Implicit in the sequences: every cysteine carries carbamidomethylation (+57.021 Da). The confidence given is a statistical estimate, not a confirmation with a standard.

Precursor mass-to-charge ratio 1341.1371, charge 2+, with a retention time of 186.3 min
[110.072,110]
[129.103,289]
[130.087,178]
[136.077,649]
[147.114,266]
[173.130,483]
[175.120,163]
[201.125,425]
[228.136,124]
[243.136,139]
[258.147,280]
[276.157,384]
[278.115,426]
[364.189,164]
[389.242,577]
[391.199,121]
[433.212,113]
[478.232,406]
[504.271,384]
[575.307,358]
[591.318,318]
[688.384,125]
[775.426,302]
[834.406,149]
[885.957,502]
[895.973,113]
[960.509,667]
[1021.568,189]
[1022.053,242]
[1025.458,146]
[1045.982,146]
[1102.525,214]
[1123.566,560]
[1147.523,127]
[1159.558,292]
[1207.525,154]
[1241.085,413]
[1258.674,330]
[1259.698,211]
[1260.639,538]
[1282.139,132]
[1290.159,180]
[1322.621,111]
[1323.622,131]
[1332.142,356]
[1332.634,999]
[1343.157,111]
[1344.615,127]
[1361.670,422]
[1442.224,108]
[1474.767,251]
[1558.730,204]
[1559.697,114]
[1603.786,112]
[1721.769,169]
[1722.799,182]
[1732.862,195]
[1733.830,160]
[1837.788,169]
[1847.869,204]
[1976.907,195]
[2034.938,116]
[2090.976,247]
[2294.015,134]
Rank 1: SIYNLNEDEELTHYGQSLADIEK, confident, 99%
Modifications: none; Formula: C116H177N29O44; Precursor mass error: +3.4 ppm; Matched intensity: 77%; Bonds covered: 20 of 22; Source protein: Nucleolar protein 14 (NOP14, P78316); Location: 117-139; Neutral mass: 2680.260 Da; Order not fixed by the main ion series: S1-I2, G15-Q16
Explained peaks: 110.072 (immonium H); 129.103 (y(1)-H2O+); 130.087 (y(1)-NH3+); 136.077 (immonium Y); 147.114 (y(1)+); 173.130 (a(2)+); 201.125 (b(2)+); 228.136 (internal NL); 243.136 (internal EL); 258.147 (y(2)-H2O+); 276.157 (y(2)+); 278.115 (internal YN); 364.189 (b(3)+); 389.242 (y(3)+); 391.199 (internal IYN); 478.232 (b(4)+); 504.271 (y(4)+); 575.307 (y(5)+); 591.318 (b(5)+); 688.384 (y(6)+); 775.426 (y(7)+); 834.406 (b(7)+); 960.509 (y(9)+); 1045.982 (y(18)++); 1102.525 (y(19)++); 1123.566 (y(10)+); 1159.558 (y(20)++); 1207.525 (b(10)+); 1241.085 (y(21)++); 1260.639 (y(11)+); 1332.142 (p-H2O++); 1332.634 (p-NH3++); 1361.670 (y(12)+); 1474.767 (y(13)+); 1558.730 (b(13)+); 1603.786 (y(14)+); 1721.769 (b(14)+); 1732.862 (y(15)+); 1847.869 (y(16)+); 1976.907 (y(17)+); 2090.976 (y(18)+)

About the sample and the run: Taxon: Homo sapiens. Digest: trypsin. The technique used to fragment the peptides was HCD.